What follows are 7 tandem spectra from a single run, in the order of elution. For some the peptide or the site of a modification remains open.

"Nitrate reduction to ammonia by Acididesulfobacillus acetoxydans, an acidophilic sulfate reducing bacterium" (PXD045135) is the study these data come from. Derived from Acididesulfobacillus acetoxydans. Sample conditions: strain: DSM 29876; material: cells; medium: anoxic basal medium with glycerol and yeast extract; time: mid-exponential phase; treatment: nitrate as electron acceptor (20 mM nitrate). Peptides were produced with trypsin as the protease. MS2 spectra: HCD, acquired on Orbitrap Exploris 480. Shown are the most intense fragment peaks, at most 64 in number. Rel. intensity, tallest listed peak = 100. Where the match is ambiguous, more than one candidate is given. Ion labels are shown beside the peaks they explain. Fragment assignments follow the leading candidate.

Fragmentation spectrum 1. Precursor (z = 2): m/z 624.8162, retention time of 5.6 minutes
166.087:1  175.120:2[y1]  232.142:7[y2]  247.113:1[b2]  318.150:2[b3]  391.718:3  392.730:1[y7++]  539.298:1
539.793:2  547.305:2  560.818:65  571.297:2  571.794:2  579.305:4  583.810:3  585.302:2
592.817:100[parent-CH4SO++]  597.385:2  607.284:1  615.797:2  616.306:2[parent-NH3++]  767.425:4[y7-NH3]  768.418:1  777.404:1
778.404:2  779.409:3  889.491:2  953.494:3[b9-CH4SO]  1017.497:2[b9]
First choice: VM(ox)AM(ox)PARVEGR [very likely, 90%]
Formula: C50H89N17O16S2; Calculated mass: 1247.6115 Da; Source protein: Electron transfer flavoprotein subunit alpha (DEACI_2542, A0A8S0WGG4)

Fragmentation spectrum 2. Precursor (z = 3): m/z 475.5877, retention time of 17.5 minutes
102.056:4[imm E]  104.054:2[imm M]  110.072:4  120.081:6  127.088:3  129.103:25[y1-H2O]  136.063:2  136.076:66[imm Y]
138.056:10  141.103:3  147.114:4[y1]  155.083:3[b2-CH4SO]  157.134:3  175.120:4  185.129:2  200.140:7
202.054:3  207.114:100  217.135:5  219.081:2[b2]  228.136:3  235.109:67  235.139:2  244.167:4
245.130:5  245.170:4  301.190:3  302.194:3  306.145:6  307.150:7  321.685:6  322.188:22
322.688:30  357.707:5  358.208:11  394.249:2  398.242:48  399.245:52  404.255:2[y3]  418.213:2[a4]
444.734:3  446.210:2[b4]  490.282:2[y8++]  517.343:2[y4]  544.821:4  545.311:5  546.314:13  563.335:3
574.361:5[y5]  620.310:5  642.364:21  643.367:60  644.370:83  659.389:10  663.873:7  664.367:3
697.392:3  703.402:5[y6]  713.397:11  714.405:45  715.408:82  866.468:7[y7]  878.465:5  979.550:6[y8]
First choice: AM(ox)NILYEGIKEK [very likely, 90%]
Formula: C63H105N15O20S; Calculated mass: 1423.7381 Da; Source protein: Erythrocyte band 7 integral membrane protein (DEACI_0899, A0A8S0WHH0)
Likely interfering peptide: AYAPFPGPK/2 at m/z 474.26, with b2 235.109, y2 244.167, y3 301.190, b3 306.145, y4 398.242, y5 545.311, y6 642.364

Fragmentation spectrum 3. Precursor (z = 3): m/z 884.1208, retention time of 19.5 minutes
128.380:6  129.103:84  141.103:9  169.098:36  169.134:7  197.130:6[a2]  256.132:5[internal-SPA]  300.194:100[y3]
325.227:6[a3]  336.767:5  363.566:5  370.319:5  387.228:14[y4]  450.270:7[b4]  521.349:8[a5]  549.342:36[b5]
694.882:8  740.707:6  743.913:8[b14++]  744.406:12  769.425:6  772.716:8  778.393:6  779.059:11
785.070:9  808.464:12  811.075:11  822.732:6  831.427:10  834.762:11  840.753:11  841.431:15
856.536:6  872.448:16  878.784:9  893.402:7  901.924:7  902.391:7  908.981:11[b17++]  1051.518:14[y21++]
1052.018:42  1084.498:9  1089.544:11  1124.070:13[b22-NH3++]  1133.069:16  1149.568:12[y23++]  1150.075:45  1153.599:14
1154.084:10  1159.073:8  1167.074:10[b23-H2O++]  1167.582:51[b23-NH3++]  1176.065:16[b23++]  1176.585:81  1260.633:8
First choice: (pyro)-QLKPVPAENRGDVVKSDSGESSSPAL [very likely, 90%]
Formula: C112H184N32O42; Calculated mass: 2649.3246 Da; Source protein: Flotillin, C-terminal domain protein (DEACI_0823, A0A8S0WWC2)

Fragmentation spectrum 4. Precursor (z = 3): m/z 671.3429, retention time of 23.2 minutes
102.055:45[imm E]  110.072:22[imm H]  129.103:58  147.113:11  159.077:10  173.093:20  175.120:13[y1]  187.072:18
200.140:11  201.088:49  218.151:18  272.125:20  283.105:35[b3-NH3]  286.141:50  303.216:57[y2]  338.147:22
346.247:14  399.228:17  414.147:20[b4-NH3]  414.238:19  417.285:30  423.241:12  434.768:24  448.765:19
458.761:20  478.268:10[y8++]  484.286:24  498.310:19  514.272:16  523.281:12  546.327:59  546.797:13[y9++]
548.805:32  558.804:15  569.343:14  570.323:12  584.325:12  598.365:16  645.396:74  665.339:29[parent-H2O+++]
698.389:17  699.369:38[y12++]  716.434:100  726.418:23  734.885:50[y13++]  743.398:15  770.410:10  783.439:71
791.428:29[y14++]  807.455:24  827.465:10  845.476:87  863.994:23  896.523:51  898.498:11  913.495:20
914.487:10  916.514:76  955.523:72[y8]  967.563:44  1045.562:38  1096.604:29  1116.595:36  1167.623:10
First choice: QGNMLASAFHPELTPDKR [very likely, 90%]
Formula: C87H138N26O27S; Calculated mass: 2010.9945 Da; Source protein: Pyridoxal 5'-phosphate synthase subunit PdxT (pdxT, A0A8S0XUY0)
Likely interfering peptide: ADVLKAQGLAEAEAVEAKAK/3 at m/z 671.38, with y1 147.113, b2 187.072, y2 218.151, b3 286.141, y3 346.247, b4 399.228, y4 417.285, y5 546.327, y6 645.396, y7 716.434, b7 726.418, b8 783.439, y8 845.476, b9 896.523, y9 916.514, b10 967.563, y10 1045.562, b11 1096.604, y11 1116.595

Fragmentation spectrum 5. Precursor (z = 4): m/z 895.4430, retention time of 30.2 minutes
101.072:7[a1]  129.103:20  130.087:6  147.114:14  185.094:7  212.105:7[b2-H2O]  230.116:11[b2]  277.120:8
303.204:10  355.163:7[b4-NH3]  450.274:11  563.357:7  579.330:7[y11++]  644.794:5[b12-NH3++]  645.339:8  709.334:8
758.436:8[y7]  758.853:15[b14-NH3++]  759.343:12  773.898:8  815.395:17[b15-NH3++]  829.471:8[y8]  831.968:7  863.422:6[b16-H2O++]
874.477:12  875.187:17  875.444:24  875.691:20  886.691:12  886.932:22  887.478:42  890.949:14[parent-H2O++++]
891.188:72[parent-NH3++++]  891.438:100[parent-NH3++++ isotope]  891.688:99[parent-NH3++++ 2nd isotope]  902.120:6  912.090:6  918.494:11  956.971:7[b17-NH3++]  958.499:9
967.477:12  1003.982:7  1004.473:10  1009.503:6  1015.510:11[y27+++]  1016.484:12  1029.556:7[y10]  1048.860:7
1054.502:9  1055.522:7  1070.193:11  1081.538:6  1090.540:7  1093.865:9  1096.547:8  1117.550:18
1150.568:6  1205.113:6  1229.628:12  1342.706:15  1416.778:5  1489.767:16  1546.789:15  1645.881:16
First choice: QTAAYGHFGRTDLDLPWEM(ox)TDKAEALKEQAGL [toss-up, 60%]

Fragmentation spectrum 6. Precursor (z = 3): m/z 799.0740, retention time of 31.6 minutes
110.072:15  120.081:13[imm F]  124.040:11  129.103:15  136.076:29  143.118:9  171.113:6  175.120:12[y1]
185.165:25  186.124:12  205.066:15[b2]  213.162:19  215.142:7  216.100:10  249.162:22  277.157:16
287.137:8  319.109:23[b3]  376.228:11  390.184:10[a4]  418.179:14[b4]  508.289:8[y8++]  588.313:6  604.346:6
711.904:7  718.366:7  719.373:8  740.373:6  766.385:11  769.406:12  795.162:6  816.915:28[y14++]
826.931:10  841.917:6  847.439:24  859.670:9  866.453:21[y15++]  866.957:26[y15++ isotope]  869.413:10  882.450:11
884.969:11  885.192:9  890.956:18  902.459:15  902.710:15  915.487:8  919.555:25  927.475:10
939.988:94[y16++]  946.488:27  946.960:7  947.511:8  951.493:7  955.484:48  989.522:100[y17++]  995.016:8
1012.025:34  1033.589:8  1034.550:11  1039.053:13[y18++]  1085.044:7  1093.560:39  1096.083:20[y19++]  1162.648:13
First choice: GM(ox)NVVFVTTAQTDEEARELLR [very likely, 90%]
Formula: C101H167N29O36S; Calculated mass: 2394.1849 Da; Source protein: Large ribosomal subunit protein uL5 (rplE, A0A8S0VVW0)

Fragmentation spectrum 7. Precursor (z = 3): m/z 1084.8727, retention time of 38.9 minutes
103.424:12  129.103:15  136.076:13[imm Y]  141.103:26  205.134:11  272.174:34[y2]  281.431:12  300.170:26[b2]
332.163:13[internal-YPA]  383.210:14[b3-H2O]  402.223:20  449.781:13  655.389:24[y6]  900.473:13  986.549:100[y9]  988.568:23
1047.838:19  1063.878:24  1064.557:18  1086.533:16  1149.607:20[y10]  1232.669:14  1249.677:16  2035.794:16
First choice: IWTYKDGKPWYFLEEM(ox)YPAYGNLVPR [toss-up, 60%]